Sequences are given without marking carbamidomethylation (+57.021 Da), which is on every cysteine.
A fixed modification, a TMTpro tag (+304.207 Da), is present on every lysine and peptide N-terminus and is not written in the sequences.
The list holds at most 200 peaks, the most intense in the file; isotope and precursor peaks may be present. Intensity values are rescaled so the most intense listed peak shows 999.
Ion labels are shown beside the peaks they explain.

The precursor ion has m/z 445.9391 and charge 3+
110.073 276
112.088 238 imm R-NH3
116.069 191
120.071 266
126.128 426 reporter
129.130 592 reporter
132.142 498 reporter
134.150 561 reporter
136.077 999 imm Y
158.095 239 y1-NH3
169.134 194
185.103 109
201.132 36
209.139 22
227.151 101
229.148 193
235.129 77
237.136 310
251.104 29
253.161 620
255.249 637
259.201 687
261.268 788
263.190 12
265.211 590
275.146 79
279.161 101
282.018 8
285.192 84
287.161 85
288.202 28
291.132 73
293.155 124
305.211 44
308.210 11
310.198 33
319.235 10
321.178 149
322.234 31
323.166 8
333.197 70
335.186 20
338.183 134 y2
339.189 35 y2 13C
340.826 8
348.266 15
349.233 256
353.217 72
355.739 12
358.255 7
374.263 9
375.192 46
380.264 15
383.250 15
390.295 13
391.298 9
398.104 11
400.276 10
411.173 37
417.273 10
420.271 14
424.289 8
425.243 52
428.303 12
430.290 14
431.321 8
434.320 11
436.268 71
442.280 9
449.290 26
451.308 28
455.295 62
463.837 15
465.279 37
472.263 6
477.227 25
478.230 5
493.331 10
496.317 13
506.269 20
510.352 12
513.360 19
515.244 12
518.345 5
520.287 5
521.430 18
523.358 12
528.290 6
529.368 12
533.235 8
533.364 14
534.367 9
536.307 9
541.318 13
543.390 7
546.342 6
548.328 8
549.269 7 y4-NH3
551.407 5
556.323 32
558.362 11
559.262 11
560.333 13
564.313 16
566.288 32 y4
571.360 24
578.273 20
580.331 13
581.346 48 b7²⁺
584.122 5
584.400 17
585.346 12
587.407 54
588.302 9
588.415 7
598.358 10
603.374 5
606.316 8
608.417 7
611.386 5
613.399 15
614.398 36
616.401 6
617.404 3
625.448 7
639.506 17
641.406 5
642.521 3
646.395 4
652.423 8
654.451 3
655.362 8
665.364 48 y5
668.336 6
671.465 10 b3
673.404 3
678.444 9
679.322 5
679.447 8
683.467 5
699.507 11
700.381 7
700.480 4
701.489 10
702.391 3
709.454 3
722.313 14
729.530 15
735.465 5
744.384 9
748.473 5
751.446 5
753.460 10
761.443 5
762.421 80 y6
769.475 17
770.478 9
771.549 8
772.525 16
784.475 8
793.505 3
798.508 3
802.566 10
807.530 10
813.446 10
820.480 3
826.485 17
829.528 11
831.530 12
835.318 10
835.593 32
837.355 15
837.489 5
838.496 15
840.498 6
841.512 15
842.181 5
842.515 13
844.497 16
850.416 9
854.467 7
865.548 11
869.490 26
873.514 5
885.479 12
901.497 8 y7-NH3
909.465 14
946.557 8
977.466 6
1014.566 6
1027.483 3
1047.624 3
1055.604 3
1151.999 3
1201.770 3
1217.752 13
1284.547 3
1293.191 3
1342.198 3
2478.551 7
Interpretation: IRPVLDYR - 95%
Modifications: only the fixed ones; Precursor mass error: -3.0 ppm; Matched intensity: 32%; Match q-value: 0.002; Precursor neutral mass: 1334.795 Da; Order not fixed by the main ion series: I1-R2, L5-D6

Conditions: organism=Cricetulus griseus. The sample: run type: fraction series; strain: CHO-K1 GS; material: cells; extract: tryptic peptides, high pH reversed-phase fraction; fraction: fraction 3. For digestion, trypsin was used. The spectra were recorded on timsTOF Pro.